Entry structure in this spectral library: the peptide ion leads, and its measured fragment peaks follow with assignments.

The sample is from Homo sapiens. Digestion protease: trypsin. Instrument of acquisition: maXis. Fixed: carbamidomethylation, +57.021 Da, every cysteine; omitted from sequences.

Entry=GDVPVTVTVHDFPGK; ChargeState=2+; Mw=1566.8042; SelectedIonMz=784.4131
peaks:
{"mz": 301.187, "int": 546} (y3)
{"mz": 310.180, "int": 103}
{"mz": 327.178, "int": 205}
{"mz": 330.162, "int": 116}
{"mz": 346.186, "int": 117}
{"mz": 361.187, "int": 212}
{"mz": 369.185, "int": 591}
{"mz": 377.230, "int": 185}
{"mz": 379.238, "int": 220}
{"mz": 424.190, "int": 177}
{"mz": 426.304, "int": 132}
{"mz": 432.214, "int": 103}
{"mz": 440.245, "int": 731}
{"mz": 448.257, "int": 326} (y4)
{"mz": 453.227, "int": 228}
{"mz": 468.241, "int": 450} (b5)
{"mz": 480.293, "int": 149}
{"mz": 498.290, "int": 133} (int(PVTVT))
{"mz": 512.221, "int": 114}
{"mz": 524.308, "int": 152}
{"mz": 534.262, "int": 153}
{"mz": 537.315, "int": 269}
{"mz": 548.229, "int": 236}
{"mz": 552.296, "int": 240}
{"mz": 560.338, "int": 165}
{"mz": 563.273, "int": 297} (y5)
{"mz": 569.321, "int": 208}
{"mz": 593.384, "int": 286}
{"mz": 597.359, "int": 204} (int(PVTVTV))
{"mz": 600.279, "int": 335}
{"mz": 605.818, "int": 232}
{"mz": 607.714, "int": 130}
{"mz": 637.297, "int": 210}
{"mz": 639.841, "int": 410} (y12-H2O²⁺)
{"mz": 640.326, "int": 777} (y12-NH3²⁺)
{"mz": 644.049, "int": 186}
{"mz": 649.352, "int": 135}
{"mz": 649.749, "int": 240}
{"mz": 649.980, "int": 247}
{"mz": 650.360, "int": 682} (b7-H2O)
{"mz": 655.334, "int": 154}
{"mz": 668.362, "int": 253} (b7)
{"mz": 671.331, "int": 333}
{"mz": 673.125, "int": 116}
{"mz": 683.340, "int": 149}
{"mz": 688.348, "int": 149}
{"mz": 692.847, "int": 204}
{"mz": 700.345, "int": 2152} (y6)
{"mz": 701.212, "int": 136}
{"mz": 701.602, "int": 106}
{"mz": 713.021, "int": 236}
{"mz": 727.344, "int": 193}
{"mz": 752.349, "int": 180}
{"mz": 752.627, "int": 139}
{"mz": 764.401, "int": 241}
{"mz": 777.867, "int": 333}
{"mz": 781.410, "int": 222} (y7-H2O)
{"mz": 786.389, "int": 3298}
{"mz": 800.411, "int": 313}
{"mz": 850.474, "int": 222} (b9-H2O)
{"mz": 899.457, "int": 309}
{"mz": 901.460, "int": 199}
{"mz": 902.453, "int": 411}
{"mz": 907.489, "int": 567}
{"mz": 925.319, "int": 173}
{"mz": 958.414, "int": 273}
{"mz": 978.540, "int": 140}
{"mz": 996.517, "int": 207}
{"mz": 999.531, "int": 506} (y9)
{"mz": 1044.496, "int": 181}
{"mz": 1095.591, "int": 185}
{"mz": 1099.832, "int": 151}
{"mz": 1100.583, "int": 4087} (y10)
{"mz": 1102.574, "int": 119} (b11-H2O)
{"mz": 1105.007, "int": 108}
{"mz": 1113.595, "int": 177}
{"mz": 1121.567, "int": 182}
{"mz": 1129.010, "int": 165}
{"mz": 1168.590, "int": 287}
{"mz": 1170.586, "int": 217}
{"mz": 1184.654, "int": 120}
{"mz": 1199.648, "int": 715} (y11)
{"mz": 1201.648, "int": 277}
{"mz": 1240.639, "int": 177}
{"mz": 1267.614, "int": 105} (b12)
{"mz": 1268.627, "int": 554}
{"mz": 1280.616, "int": 147}
{"mz": 1296.696, "int": 10000} (y12)
{"mz": 1298.704, "int": 648}
{"mz": 1395.773, "int": 728} (y13)
{"mz": 1396.776, "int": 1038} (y13 M+1)
{"mz": 1421.693, "int": 106} (b14)
{"mz": 1565.786, "int": 385}
{"mz": 1568.796, "int": 1750}
{"mz": 1569.799, "int": 1925}
Chance of being right: 99%

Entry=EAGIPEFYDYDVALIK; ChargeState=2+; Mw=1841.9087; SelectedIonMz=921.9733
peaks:
{"mz": 217.076, "int": 102}
{"mz": 248.076, "int": 126}
{"mz": 259.115, "int": 119}
{"mz": 276.155, "int": 100}
{"mz": 325.189, "int": 337}
{"mz": 343.198, "int": 948} (a4)
{"mz": 353.179, "int": 248} (b4-H2O)
{"mz": 371.193, "int": 665} (b4)
{"mz": 374.175, "int": 131}
{"mz": 440.258, "int": 139}
{"mz": 444.319, "int": 220} (y4)
{"mz": 488.178, "int": 157}
{"mz": 509.251, "int": 202}
{"mz": 515.214, "int": 266}
{"mz": 517.282, "int": 112}
{"mz": 543.393, "int": 228} (y5)
{"mz": 585.312, "int": 100}
{"mz": 607.270, "int": 142}
{"mz": 613.356, "int": 239}
{"mz": 623.351, "int": 136}
{"mz": 652.257, "int": 130}
{"mz": 658.414, "int": 166} (y6)
{"mz": 678.351, "int": 138}
{"mz": 737.869, "int": 566}
{"mz": 743.418, "int": 110}
{"mz": 744.361, "int": 126} (b7)
{"mz": 749.340, "int": 191}
{"mz": 758.714, "int": 100}
{"mz": 785.084, "int": 144}
{"mz": 821.455, "int": 264}
{"mz": 899.926, "int": 111}
{"mz": 913.441, "int": 564} (p-NH3²⁺)
{"mz": 918.520, "int": 155}
{"mz": 931.355, "int": 101}
{"mz": 936.512, "int": 380} (y8)
{"mz": 1053.555, "int": 114}
{"mz": 1059.549, "int": 111}
{"mz": 1082.763, "int": 133}
{"mz": 1088.207, "int": 101}
{"mz": 1099.567, "int": 603} (y9)
{"mz": 1126.538, "int": 101}
{"mz": 1136.552, "int": 175}
{"mz": 1181.645, "int": 178}
{"mz": 1213.542, "int": 143}
{"mz": 1235.117, "int": 117}
{"mz": 1246.631, "int": 305} (y10)
{"mz": 1247.808, "int": 134}
{"mz": 1262.004, "int": 138}
{"mz": 1326.653, "int": 344}
{"mz": 1471.707, "int": 122}
{"mz": 1472.735, "int": 10000} (y12)
{"mz": 1478.812, "int": 123}
{"mz": 1482.892, "int": 114}
{"mz": 1585.817, "int": 211} (y13)
{"mz": 1622.771, "int": 166}
{"mz": 1713.876, "int": 252} (y15)
{"mz": 1739.781, "int": 143}
{"mz": 1780.854, "int": 134}
{"mz": 1848.875, "int": 254}
{"mz": 2463.243, "int": 173}
Chance of being right: 90%

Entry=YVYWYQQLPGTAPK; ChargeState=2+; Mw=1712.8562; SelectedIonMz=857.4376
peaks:
{"mz": 322.157, "int": 438}
{"mz": 353.182, "int": 340}
{"mz": 359.203, "int": 997}
{"mz": 383.204, "int": 450}
{"mz": 426.201, "int": 2139} (b3)
{"mz": 449.220, "int": 420} (int(VYW))
{"mz": 471.251, "int": 389}
{"mz": 473.278, "int": 944} (y5)
{"mz": 477.194, "int": 442}
{"mz": 495.206, "int": 404}
{"mz": 502.238, "int": 336}
{"mz": 510.198, "int": 338}
{"mz": 513.221, "int": 453}
{"mz": 515.291, "int": 580}
{"mz": 516.180, "int": 448}
{"mz": 530.237, "int": 415}
{"mz": 561.269, "int": 473}
{"mz": 567.257, "int": 391}
{"mz": 570.193, "int": 363}
{"mz": 570.327, "int": 10000} (y6)
{"mz": 584.293, "int": 2015} (a4)
{"mz": 589.275, "int": 404}
{"mz": 610.788, "int": 393}
{"mz": 612.282, "int": 2114} (b4)
{"mz": 641.269, "int": 995}
{"mz": 644.360, "int": 614}
{"mz": 644.847, "int": 948} (y11²⁺)
{"mz": 651.337, "int": 521}
{"mz": 666.301, "int": 332}
{"mz": 668.405, "int": 348}
{"mz": 683.411, "int": 2759} (y7)
{"mz": 688.293, "int": 593}
{"mz": 701.329, "int": 642}
{"mz": 720.389, "int": 356}
{"mz": 726.264, "int": 390}
{"mz": 731.329, "int": 352}
{"mz": 732.431, "int": 358}
{"mz": 747.364, "int": 617}
{"mz": 749.361, "int": 416}
{"mz": 769.349, "int": 346}
{"mz": 771.373, "int": 585}
{"mz": 774.845, "int": 352}
{"mz": 775.350, "int": 1183} (b5)
{"mz": 777.382, "int": 421}
{"mz": 794.458, "int": 624}
{"mz": 796.469, "int": 401}
{"mz": 801.394, "int": 496}
{"mz": 803.445, "int": 339}
{"mz": 804.339, "int": 1432}
{"mz": 811.467, "int": 2059} (y8)
{"mz": 825.403, "int": 580}
{"mz": 834.491, "int": 419}
{"mz": 835.356, "int": 571}
{"mz": 839.856, "int": 391}
{"mz": 841.921, "int": 379}
{"mz": 844.661, "int": 339}
{"mz": 850.950, "int": 386}
{"mz": 859.498, "int": 2075}
{"mz": 860.449, "int": 617}
{"mz": 864.370, "int": 371}
{"mz": 882.414, "int": 540}
{"mz": 895.467, "int": 411}
{"mz": 913.505, "int": 336}
{"mz": 924.525, "int": 416}
{"mz": 939.530, "int": 3943} (y9)
{"mz": 967.470, "int": 668}
{"mz": 981.536, "int": 529}
{"mz": 987.493, "int": 333}
{"mz": 991.391, "int": 396}
{"mz": 1000.452, "int": 353}
{"mz": 1004.664, "int": 397}
{"mz": 1010.958, "int": 392}
{"mz": 1029.487, "int": 351}
{"mz": 1031.460, "int": 775} (b7)
{"mz": 1084.577, "int": 614} (y10-H2O)
{"mz": 1102.590, "int": 6523} (y10)
{"mz": 1116.559, "int": 375} (a8)
{"mz": 1144.559, "int": 1136} (b8)
{"mz": 1159.876, "int": 473}
{"mz": 1175.576, "int": 389}
{"mz": 1180.643, "int": 642}
{"mz": 1181.543, "int": 357}
{"mz": 1202.651, "int": 393}
{"mz": 1218.630, "int": 569}
{"mz": 1262.138, "int": 490}
{"mz": 1288.675, "int": 2771} (y11)
{"mz": 1338.621, "int": 1030}
{"mz": 1377.697, "int": 508}
{"mz": 1434.702, "int": 590} (y12-NH3)
{"mz": 1451.751, "int": 2183} (y12)
{"mz": 1452.754, "int": 2612} (y12 M+1)
{"mz": 1470.782, "int": 640}
{"mz": 1511.794, "int": 1650}
{"mz": 1539.807, "int": 364}
{"mz": 1656.864, "int": 662}
{"mz": 1668.814, "int": 742}
{"mz": 1696.811, "int": 359}
{"mz": 1697.814, "int": 1051}
{"mz": 1711.911, "int": 1909}
{"mz": 1713.858, "int": 7681}
Chance of being right: 99%